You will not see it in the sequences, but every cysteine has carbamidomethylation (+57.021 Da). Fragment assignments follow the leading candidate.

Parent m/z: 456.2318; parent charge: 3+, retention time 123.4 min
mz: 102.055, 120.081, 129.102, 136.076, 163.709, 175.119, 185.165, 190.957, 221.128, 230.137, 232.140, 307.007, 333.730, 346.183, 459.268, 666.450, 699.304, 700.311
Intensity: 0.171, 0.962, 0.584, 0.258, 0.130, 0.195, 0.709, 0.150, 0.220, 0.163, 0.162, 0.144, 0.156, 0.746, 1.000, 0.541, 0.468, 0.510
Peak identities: 102.055 immonium E; 136.076 immonium Y; 175.119 y1; 230.137 y4^2+; 232.140 y2; 346.183 y3; 459.268 y4
Best match: KYEMNELLNGR
Estimated probability: 90%
Calculated monoisotopic mass: 1365.6711 Da
Error: +1.8 ppm
Explained intensity: 37%
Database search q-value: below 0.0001
Residues the ladder does not order: K1-L7

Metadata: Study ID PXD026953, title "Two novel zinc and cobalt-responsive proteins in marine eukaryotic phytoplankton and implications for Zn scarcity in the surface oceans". Conditions of this sample: organism: Thalassiosira pseudonana; strain: CCMP1335; material: whole cells; treatment: zinc added (no cobalt); time: log phase; medium: EDTA-buffered trace metal seawater medium. The peptides result from digestion with trypsin. Measured on Q Exactive.